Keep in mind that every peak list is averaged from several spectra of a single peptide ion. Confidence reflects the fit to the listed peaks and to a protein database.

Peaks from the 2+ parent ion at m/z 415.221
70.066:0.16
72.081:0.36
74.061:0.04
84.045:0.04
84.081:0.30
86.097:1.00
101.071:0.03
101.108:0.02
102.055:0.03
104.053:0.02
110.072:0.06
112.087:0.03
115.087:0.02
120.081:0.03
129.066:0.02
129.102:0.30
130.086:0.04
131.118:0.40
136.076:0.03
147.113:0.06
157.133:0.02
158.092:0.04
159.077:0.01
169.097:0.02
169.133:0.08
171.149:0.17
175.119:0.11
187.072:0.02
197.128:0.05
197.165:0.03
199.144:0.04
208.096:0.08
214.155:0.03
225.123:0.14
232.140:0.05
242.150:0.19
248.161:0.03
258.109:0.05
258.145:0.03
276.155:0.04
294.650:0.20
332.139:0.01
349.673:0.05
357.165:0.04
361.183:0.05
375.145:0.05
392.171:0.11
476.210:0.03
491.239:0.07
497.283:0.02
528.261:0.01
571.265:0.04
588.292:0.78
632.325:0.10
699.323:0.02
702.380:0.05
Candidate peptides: {"LQPVC[+57.0215]GR": "firm"}
Mods: carbamidomethylation on C5
Theoretical neutral mass: 828.4276 Da
Intensity explained: 62%
Bond coverage: 5 of 6
Species: Escherichia coli
Labelled peaks: y1 = 175.119, y2 = 232.140, y3 = 392.171, y4 = 491.239, y5 = 588.292, y5^2+ = 294.650, b2 = 242.150, y1-NH3 = 158.092, y3-NH3 = 375.145, y5-NH3 = 571.265, y6-NH3 = 699.323, b2-NH3 = 225.123, a2 = 214.155, internal PV-CO = 169.133, internal PV = 197.128, internal PVC[+57.0215] = 357.165, immonium P = 70.066, immonium V = 72.081, immonium Q-NH3 = 84.045, immonium L/I = 86.097, immonium Q = 101.071, immonium R-NH3 = 112.087

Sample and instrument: Biological source: Escherichia coli. Fragmentation was done with HCD.